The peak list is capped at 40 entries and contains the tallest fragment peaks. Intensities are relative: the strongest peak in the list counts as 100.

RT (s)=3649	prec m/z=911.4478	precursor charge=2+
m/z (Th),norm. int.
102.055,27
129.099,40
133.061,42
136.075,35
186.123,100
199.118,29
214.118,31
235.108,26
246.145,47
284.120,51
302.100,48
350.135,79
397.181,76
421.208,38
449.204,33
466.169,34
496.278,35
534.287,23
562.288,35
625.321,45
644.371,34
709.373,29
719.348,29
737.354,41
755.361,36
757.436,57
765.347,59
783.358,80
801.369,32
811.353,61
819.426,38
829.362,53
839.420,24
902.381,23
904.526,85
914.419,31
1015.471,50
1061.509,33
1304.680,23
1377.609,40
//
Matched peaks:
ion	m/z
y1 +N	133.061
y2 +I	246.145
b2 +YA	235.108
b3 +D	350.135
b5 +IV	562.288
b8 +TGV	819.426
imm(E)	102.055
imm(Y)	136.075
Top hit: YADIVTGVNDTAENLIN
Confidence in the match: 0.90
Other candidates: nothing close
Monoisotopic mass: 1820.8792 Da
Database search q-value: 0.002
Neutral mass: 1820.881 Da
Order taken from the database: Y1-A2, I4-V5, T6-V8, N9-L15

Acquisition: Proteolytic enzyme: trypsin.